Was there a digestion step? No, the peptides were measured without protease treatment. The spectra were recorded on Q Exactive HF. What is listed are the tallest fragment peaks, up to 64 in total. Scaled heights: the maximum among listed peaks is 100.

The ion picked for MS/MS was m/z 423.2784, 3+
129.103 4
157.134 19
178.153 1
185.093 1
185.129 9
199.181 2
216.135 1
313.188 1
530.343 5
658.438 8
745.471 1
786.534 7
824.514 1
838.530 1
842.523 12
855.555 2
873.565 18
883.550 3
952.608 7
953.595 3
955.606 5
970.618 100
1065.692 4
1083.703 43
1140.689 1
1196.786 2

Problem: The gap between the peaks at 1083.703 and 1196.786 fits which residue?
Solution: The separation is 113.083, consistent with leucine or isoleucine (L/I) at residue mass 113.084.

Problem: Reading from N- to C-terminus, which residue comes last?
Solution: K = lysine.

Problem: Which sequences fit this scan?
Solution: AIIPSKKLRNK
Confidence in the match: 0.99

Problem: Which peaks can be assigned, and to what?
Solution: y1-H2O+ 129.103, a2+ 157.134, int. PS 185.093, b2+ 185.129, int. SK 216.135, int. PSK 313.188, y4+ 530.343, y5+ 658.438, y6+ 786.534, y7-H2O+ 855.555, y7+ 873.565, y8-H2O+ 952.608, y8-NH3+ 953.595, y8+ 970.618, y9-H2O+ 1065.692, y9+ 1083.703, y10+ 1196.786